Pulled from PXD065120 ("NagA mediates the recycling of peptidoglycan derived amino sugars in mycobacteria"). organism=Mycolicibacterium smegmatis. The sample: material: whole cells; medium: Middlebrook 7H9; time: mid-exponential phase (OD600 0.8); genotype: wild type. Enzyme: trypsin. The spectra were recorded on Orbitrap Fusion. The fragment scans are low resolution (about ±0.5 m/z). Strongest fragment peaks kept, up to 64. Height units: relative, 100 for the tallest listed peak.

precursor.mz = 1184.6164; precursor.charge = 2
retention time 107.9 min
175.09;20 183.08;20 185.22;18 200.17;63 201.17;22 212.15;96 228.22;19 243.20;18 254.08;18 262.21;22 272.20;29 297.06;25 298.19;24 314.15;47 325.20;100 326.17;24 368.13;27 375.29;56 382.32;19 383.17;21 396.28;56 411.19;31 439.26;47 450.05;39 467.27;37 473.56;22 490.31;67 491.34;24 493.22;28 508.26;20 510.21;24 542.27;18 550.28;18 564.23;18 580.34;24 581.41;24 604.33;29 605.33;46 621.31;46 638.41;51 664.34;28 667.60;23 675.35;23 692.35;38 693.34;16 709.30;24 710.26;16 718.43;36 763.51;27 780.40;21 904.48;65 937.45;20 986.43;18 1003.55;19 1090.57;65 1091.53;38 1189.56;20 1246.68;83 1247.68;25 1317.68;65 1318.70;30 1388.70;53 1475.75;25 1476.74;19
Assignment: AQNPNLAALSAAGVSVWLDDLSR
How sure: almost certain, 99%
PTMs: none
Elemental formula: C103H166N30O34
Mass error: -0.0 ppm
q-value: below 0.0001
Taxon: Mycolicibacterium smegmatis
Precursor neutral mass: 2367.218 Da
Order taken from the database: A1-Q2, N5-L6
Fragment annotation:
175.09 y1
262.21 y2
375.29 y3
490.31 y4
605.33 y5
718.43 y6
904.48 y7
1003.55 y8
1090.57 y9
1189.56 y10
1246.68 y11
1317.68 y12
1388.70 y13
1475.75 y14
200.17 b2
314.15 b3
411.19 b4
638.41 b6
709.30 b7
780.40 b8
183.08 b2-NH3
297.06 b3-NH3
508.26 b5-NH3
621.31 b6-NH3
692.35 b7-NH3
763.51 b8-NH3
383.17 a4
491.34 y4 13C
693.34 b7-NH3 13C
1091.53 y9 13C
1247.68 y11 13C
1318.70 y12 13C
1476.74 y14 13C